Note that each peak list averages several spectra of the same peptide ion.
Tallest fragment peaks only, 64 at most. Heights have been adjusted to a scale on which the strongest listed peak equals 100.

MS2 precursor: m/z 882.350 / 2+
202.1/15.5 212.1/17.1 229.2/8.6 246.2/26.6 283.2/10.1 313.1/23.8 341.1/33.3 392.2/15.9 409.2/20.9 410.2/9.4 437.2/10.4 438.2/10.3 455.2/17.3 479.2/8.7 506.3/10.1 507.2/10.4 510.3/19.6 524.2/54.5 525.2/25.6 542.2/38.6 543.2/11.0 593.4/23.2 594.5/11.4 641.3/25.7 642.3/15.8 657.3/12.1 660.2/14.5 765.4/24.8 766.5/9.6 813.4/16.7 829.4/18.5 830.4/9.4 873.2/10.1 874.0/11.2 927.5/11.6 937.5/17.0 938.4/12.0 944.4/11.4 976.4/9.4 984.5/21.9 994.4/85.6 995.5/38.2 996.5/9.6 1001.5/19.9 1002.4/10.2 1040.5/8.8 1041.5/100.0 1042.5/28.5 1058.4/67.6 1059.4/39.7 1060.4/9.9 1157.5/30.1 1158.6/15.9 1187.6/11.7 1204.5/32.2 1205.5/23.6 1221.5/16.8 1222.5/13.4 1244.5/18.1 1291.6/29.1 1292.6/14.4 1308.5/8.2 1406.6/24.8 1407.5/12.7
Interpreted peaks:
- y2, 246.2
- y3, 409.2
- y4, 510.3
- y5, 641.3
- y7, 813.4
- y8, 927.5
- y9, 984.5
- y10, 1041.5
- y11, 1204.5
- y12, 1291.6
- y13, 1406.6
- y3-NH3, 392.2
- b3-NH3, 212.1
- b4-NH3, 341.1
- b6-H2O, 542.2
- b3 or y2-NH3, 229.2
- b5-H2O or y8-H2O²⁺, 455.2
- precursor-H2O²⁺, 873.2
- y10 M+1, 1042.5
- y11 M+1, 1205.5
- y12 M+1, 1292.6
- y13 M+1, 1407.5
Proposed peptide: GNGEDSYGGNGDMTYAR [99%]
Formula: C70H102N22O30S; Bonds covered: 11 of 16

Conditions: The sample material stems from Escherichia coli. Fragmentation type: HCD. The fragment scans are low resolution (about ±0.5 m/z).